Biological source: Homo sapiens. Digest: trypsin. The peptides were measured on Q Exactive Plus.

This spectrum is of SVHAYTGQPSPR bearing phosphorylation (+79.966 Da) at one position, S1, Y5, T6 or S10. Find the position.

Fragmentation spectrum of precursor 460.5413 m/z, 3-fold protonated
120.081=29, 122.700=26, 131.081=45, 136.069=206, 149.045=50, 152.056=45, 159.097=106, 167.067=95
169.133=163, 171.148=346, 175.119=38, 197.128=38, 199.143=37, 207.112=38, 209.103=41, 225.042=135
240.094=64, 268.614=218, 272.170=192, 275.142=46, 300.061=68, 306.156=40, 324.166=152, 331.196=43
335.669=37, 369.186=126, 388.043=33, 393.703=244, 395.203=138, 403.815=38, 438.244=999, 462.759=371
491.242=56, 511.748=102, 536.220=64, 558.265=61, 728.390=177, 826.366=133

S10 is the modified position, so the peptide reads SVHAYTGQPS[+79.9663]PR. The assignment to S10 agrees with y4²⁺ at 268.614 and y4 at 536.220, while the assignment to T6 does not. The evidence from y4²⁺ at 268.614, y4 at 536.220 and b5 at 558.265 fits S10 and not Y5. Putting the modification on S10 matches y4²⁺ at 268.614, b3 at 324.166 and b4 at 395.203; putting it on S1 does not.

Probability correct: 0.99
What each peak is: 175.119 y1, 272.170 y2, 536.220 y4, 268.614 y4²⁺, 324.166 b3, 395.203 b4, 558.265 b5, 438.244 y4-H3PO4, 306.156 b3-H2O